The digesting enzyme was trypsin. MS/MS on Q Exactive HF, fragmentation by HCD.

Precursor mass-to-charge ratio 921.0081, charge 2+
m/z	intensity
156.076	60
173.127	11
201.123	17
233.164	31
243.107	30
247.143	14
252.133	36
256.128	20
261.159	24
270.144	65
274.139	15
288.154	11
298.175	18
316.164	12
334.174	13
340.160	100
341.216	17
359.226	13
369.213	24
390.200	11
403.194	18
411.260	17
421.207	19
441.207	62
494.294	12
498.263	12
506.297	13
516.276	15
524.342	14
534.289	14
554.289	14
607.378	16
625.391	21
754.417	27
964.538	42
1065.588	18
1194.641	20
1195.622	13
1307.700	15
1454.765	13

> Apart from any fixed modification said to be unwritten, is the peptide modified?
No, none.

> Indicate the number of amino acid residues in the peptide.
Residues: 17.

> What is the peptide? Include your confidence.
1. LSSVFIETPISLITPSH, 99%

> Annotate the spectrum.
156.076: y1, 173.127: a2, 201.123: b2, 233.164: internal FI-CO, 243.107: y2, 247.143: internal VF, 256.128: internal SSV-H2O, 261.159: internal FI, 270.144: b3-H2O, 274.139: internal SSV, 288.154: b3, 298.175: internal PIS, 316.164: internal SVF-H2O, 334.174: internal SVF, 340.160: y3, 369.213: b4-H2O, 390.200: internal FIE, 411.260: internal PISL, 421.207: internal SSVF, 441.207: y4, 506.297: a5, 516.276: b5-H2O, 524.342: internal PISLI, 534.289: b5, 554.289: y5, 625.391: internal PISLIT, 964.538: y9, 1065.588: y10, 1194.641: y11

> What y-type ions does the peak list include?
y1, y2, y3, y4, y5, y9, y10 and y11.

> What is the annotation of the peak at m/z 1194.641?
At m/z 1194.641 the ion is y11, which denotes the last 11 residues (ETPISLITPSH), charge 1+.

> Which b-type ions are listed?
b2, b3 and b5.

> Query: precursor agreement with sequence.
Since the calculated m/z is 921.0064, the error works out to +1.9 ppm.